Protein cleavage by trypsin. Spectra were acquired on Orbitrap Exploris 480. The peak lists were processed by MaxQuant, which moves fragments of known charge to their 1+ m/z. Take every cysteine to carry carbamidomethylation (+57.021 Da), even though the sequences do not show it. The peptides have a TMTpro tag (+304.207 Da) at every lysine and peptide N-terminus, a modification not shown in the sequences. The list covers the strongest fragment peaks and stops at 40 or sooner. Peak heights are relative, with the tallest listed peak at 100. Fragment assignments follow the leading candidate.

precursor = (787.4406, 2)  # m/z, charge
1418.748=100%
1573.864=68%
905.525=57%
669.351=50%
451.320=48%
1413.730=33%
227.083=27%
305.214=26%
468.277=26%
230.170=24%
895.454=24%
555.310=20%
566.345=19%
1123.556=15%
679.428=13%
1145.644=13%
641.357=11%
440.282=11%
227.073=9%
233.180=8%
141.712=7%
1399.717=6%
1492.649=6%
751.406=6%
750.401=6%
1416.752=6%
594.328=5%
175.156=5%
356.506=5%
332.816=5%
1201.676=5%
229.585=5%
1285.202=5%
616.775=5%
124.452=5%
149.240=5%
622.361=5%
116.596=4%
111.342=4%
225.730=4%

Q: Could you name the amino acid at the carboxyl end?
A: Residue: lysine (K).

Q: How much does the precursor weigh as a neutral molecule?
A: (m/z − 1.00728) × 2 = 1572.867 Da.

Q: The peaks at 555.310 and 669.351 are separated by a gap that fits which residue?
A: The distance between the peaks is 114.041, which fits the residue mass of asparagine (N), 114.043.

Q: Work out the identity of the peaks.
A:
y1 451.320
y2 566.345
y3 679.428
y5 905.525
b1 468.277
b2 555.310
b3 669.351
b5 895.454
b7 1123.556
a1 440.282
a3 641.357
parent 1573.864
cleaved tag 305.214

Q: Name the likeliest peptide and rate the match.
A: {"YSNPELDK": "very strong"}

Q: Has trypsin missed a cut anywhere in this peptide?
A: It has none.

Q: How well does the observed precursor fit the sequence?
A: The calculated value is m/z 787.4395, and the resulting error is +1.4 ppm.